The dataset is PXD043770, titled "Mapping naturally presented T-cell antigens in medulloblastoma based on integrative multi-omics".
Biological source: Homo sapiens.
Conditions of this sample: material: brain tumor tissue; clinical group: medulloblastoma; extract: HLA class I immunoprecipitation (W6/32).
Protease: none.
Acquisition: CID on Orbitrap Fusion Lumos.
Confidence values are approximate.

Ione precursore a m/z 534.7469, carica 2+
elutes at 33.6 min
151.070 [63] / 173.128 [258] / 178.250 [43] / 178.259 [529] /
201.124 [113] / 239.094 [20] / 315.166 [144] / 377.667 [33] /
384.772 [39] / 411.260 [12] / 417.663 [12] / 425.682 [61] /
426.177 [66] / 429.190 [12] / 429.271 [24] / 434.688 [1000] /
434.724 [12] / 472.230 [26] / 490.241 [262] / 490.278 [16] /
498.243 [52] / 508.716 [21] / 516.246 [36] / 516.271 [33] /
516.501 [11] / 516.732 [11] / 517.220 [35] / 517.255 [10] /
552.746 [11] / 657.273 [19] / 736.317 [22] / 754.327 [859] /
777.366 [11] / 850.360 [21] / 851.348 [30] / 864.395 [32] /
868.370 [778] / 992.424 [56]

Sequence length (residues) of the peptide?
It contains 9 residues.

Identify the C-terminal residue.
Tryptophan [W].

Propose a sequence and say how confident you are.
SINPNNHSW
Confidence: firm, 99%
Also possible: none in contention

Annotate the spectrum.
173.128 [a2] | 201.124 [b2] | 315.166 [b3] | 377.667 [y6(2+)] | 425.682 [y7-18(2+)] | 426.177 [y7-17(2+)] | 429.190 [y3] | 434.688 [y7(2+)] | 657.273 [y5] | 736.317 [y6-18] | 754.327 [y6] | 777.366 [b7] | 850.360 [y7-18] | 851.348 [y7-17] | 864.395 [b8] | 868.370 [y7]

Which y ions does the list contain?
y3, y5, y6 and y7.

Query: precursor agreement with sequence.
Against the calculated m/z of 534.7465, the error is +0.7 ppm.